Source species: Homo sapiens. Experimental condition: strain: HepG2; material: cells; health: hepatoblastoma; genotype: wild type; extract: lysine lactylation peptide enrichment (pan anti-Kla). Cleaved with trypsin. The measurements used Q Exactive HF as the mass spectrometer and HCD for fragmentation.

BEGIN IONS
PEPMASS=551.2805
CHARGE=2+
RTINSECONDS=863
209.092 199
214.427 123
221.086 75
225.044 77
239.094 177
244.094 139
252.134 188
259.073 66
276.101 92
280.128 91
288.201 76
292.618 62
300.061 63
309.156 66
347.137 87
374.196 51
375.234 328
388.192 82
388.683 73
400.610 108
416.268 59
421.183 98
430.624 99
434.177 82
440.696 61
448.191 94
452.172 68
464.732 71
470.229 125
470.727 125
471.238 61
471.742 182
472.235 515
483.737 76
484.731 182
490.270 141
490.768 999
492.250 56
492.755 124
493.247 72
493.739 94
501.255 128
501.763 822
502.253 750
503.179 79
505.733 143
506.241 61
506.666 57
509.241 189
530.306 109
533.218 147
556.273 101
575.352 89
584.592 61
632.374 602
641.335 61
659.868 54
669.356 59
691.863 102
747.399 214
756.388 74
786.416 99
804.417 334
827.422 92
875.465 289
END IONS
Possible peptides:
- EPAGDGK(+72.02)SIR (0.75)
- something else (0.25)
Fragment ions: y2 +IR (288.201), y3 +S (375.234), y4 +K(+72.02) (575.352), y5 +G (632.374), y6 +D (747.399), y6++ (374.196), y7 +G (804.417), y8 +A (875.465), y7-H2O (786.416), b2-H2O (209.092), b3-H2O (280.128), b5-H2O (452.172), int. AGD (244.094)